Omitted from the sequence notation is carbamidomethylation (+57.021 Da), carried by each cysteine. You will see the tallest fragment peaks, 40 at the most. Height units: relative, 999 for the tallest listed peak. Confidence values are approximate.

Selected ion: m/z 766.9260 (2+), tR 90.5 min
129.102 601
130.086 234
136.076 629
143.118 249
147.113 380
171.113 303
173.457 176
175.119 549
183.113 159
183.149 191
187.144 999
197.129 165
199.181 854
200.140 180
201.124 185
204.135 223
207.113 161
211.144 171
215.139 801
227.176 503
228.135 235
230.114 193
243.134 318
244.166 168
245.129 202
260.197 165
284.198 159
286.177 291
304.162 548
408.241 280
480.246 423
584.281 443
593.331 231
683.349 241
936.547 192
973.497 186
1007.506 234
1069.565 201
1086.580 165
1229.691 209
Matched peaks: 175.12 = y1, 304.16 = y2, 408.24 = y6 2+, 171.11 = b2, 284.20 = b3, 1229.69 = b11, 1069.57 = y9-NH3, 143.12 = a2, 136.08 = immonium Y
What it could be:
* VALYGVDRLIEER - confident, 99%
Formula: C68H113N19O21; Matched intensity: 24%; Backbone bonds with an ion: 5 of 12; Precursor neutral mass: 1531.837 Da; Stretches of unproven order: V1-A2, Y4-D7, R8-E11

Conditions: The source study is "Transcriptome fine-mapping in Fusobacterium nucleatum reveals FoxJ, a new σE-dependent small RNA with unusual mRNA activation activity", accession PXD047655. Sample origin: Fusobacterium nucleatum subsp. nucleatum ATCC 23726. Sample details: strain: ATCC 23726; material: cells; genome: NZ_CP028109.1. Digested with trypsin. Peptides were fragmented with HCD and the spectra were recorded on Orbitrap Fusion.